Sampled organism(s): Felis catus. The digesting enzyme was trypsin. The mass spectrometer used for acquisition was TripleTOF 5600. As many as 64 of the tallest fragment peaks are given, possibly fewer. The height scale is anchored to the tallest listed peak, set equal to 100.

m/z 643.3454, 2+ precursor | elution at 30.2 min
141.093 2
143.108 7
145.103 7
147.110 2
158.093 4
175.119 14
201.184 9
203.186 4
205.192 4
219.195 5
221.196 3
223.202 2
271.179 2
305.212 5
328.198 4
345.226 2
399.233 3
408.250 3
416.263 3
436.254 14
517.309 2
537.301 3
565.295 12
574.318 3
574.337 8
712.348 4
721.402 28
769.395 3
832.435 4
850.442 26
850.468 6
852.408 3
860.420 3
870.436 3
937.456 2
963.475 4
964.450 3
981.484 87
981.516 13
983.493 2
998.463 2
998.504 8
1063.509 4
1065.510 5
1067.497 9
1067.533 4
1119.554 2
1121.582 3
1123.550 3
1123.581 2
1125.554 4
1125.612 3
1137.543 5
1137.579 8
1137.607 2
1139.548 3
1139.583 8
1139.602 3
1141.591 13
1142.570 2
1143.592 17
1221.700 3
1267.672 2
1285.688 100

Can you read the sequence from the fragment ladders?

The precursor ion (m/z 643.3454, charge 2+) has a neutral mass of 1284.676 Da.

Starting from water plus a proton (19.018), the y series reads from the C-terminus:
y1 175.119: +156.101 = R
y3 345.226: +170.107 = possibly A + V, or G + L/I (order not shown)
y4 416.263: +71.037 = A
y5 517.309: +101.046 = T
y6 574.337: +57.028 = G
y7 721.402: +147.065 = F
y8 850.442: +129.040 = E
The gap from the last y ion to the whole peptide (MH+) is 435.24, which corresponds to M with the terminal +304.21

b series (read from the N-terminus; start 1.007, a proton):
b1 436.254: +435.247 = M with the terminal +304.21
b2 565.295: +129.041 = E
b4 769.395: +204.100 = possibly F + G (order not shown)
b5 870.436: +101.041 = T
b ion 998.504: +128.068 = possibly Q, or A + G (order not shown)
From the last b ion up to MH+ less water: 269.17 = possibly L/I + R (order not shown)

The complement of y 345.226 lies 57.04 from b 998.504: G
The complement of y 175.119 lies 113.07 from b 998.504: L/I

It matches [+304.2054]-MEFGTAGLR, which is 1284.680 Da by calculation. These steps cannot tell L from I.

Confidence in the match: 99%
Annotation: y1-NH3 (158.09); y1 (175.12); y2-NH3 (271.18); cleaved tag (305.21); y3-NH3 (328.20); y3 (345.23); y4-NH3 (399.23); a1 (408.25); y4 (416.26); b1 (436.25); y5 (517.31); a2 (537.30); b2 (565.30); y6 (574.34); y7 (721.40); b4 (769.40); y8-H2O (832.44); y8 (850.44); b5-H2O (852.41); b5 (870.44); b7 (998.50); p (1285.69)